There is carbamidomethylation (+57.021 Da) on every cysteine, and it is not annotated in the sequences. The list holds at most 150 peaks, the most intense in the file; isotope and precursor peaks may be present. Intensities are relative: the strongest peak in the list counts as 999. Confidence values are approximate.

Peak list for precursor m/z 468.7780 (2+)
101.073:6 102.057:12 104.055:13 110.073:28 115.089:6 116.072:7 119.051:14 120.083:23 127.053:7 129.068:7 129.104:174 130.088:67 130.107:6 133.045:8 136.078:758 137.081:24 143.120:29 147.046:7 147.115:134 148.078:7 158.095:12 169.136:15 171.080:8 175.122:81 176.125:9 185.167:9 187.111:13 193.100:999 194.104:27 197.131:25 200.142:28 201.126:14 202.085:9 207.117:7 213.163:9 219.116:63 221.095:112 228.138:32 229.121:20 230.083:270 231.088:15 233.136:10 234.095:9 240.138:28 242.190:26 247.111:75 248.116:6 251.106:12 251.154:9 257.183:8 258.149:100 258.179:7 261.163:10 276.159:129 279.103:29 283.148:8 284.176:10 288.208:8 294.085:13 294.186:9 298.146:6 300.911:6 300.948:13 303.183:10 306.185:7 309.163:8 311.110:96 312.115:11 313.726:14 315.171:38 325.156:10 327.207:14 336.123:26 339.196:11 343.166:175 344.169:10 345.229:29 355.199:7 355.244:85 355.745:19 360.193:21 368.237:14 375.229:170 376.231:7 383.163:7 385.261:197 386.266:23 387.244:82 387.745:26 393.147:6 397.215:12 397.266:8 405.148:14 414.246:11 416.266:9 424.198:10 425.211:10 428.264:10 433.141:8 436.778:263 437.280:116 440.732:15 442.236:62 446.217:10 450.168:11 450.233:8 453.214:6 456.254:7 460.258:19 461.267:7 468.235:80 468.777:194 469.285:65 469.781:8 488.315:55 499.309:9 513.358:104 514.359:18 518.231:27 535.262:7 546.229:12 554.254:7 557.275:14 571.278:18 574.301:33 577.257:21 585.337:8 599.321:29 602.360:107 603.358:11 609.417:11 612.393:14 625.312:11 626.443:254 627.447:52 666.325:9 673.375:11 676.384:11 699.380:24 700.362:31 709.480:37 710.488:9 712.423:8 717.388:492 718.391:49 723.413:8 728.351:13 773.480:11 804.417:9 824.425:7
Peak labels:
175.12,y1
288.21,y2
385.26,y3
513.36,y4
257.18,y4++
626.44,y5
313.73,y5++
773.48,y6
387.24,y6++
311.11,b2
424.20,b3
158.10,y1-NH3
368.24,y3-NH3
609.42,y5-NH3
709.48,y6-CH4SO
355.24,y6-CH4SO++
247.11,b2-CH4SO
535.26,b4-NH3
436.78,p-CH4SO++
468.78,p++
104.06,imm(M)
136.08,imm(Y)
137.08,imm(Y) isotope
176.13,y1 isotope
248.12,b2-CH4SO isotope
312.12,b2 isotope
355.75,y6-CH4SO++ isotope
386.27,y3 isotope
387.75,y6++ isotope
437.28,p-CH4SO++ isotope
514.36,y4 isotope
627.45,y5 isotope
710.49,y6-CH4SO isotope
Candidate sequences:
* YM(+15.99)LKPLR, probability 99%
Backbone bonds with an ion: 6 of 6; Neutral mass: 935.541 Da
Probably co-isolated: GYDNIVEK (2+, m/z 469.24): y1 147.12, b2 221.10, y2 276.16, b3 336.12, y3 375.23, b4 450.17, y4 488.32, y5 602.36, y6 717.39

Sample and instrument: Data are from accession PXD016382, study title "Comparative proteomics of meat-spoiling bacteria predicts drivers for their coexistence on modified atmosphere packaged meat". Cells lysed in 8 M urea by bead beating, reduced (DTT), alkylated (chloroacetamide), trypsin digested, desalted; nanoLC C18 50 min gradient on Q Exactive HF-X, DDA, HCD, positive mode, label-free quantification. Cleaved with trypsin. Data were collected with HCD fragmentation on Q Exactive HF-X.